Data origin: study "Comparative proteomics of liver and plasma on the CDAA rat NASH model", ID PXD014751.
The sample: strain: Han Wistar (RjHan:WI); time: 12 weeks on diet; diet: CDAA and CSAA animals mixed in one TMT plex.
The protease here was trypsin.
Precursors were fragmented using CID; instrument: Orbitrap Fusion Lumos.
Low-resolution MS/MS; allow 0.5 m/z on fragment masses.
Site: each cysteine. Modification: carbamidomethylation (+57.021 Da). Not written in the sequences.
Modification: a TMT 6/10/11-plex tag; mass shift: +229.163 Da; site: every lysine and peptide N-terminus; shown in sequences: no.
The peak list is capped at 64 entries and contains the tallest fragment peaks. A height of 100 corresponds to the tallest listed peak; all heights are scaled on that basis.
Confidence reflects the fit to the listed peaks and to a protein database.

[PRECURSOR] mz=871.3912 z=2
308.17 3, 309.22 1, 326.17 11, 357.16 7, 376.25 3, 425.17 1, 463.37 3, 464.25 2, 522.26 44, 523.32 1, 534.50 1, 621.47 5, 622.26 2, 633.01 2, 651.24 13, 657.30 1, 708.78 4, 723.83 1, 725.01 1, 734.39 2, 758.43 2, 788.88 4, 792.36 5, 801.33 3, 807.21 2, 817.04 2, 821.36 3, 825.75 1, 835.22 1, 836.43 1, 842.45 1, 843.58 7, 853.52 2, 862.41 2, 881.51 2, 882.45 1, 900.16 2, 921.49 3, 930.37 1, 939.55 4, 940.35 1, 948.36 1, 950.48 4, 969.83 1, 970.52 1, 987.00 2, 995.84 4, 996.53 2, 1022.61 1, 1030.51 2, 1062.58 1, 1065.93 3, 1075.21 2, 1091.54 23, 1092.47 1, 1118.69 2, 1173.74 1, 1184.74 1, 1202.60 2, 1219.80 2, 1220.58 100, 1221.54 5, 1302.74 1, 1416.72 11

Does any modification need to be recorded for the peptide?
No modifications to list.

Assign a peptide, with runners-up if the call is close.
CCLEEGLEPVCF - 99%

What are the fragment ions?
y2-H2O at 308.17, y2 at 326.17, y3 at 425.17, y4 or a2 at 522.26, y5 at 651.24, b4 at 792.36, y7 at 821.36, parent-H2O^2 at 862.41, b5 at 921.49, b7 at 1091.54, b7 isotope at 1092.47, b8-H2O at 1202.60, b8 at 1220.58, b8 isotope at 1221.54, b10 at 1416.72

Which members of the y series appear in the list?
y2, y3, y5 and y7.

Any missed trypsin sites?
No site was missed.